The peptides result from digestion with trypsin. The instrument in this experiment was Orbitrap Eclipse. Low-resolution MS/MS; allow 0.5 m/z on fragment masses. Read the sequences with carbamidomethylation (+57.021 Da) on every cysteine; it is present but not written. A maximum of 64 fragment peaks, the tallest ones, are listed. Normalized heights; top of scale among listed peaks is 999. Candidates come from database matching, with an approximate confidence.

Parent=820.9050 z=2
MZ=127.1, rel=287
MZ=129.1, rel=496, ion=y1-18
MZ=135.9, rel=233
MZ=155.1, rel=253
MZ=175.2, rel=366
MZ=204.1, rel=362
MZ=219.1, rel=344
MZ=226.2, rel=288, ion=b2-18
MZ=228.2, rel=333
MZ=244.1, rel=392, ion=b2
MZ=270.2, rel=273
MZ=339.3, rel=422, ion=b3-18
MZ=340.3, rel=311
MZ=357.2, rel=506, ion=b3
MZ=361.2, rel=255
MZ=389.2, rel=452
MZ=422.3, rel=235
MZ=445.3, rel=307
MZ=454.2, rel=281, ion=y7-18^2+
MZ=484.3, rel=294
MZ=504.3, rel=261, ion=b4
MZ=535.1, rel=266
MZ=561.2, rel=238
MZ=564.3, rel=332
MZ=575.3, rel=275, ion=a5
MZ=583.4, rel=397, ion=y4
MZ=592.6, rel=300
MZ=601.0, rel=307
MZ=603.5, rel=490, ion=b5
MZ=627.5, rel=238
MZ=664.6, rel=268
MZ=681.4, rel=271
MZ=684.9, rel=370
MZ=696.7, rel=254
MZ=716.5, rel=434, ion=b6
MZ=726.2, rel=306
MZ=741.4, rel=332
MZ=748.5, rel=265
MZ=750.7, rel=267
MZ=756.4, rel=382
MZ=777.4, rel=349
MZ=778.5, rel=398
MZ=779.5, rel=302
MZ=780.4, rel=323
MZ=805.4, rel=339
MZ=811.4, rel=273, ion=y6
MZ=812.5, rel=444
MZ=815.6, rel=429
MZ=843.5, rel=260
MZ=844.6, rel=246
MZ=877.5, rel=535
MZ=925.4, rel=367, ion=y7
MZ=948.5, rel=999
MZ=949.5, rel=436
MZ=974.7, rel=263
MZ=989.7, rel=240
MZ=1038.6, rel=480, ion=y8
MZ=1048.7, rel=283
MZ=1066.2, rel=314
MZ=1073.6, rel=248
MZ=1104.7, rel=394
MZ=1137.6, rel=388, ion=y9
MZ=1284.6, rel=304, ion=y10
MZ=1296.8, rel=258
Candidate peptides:
1) DKLFVINEVCEM[Oxidation]K (almost certain, 99%)
Mods: oxidation on M12 | Formula: C71H117N17O23S2 | Theoretical neutral mass: 1639.7950 Da | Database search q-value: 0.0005 | Precursor neutral mass: 1639.795 Da | Order not fixed by the main ion series: D1-K2, E8-V9, C10-K13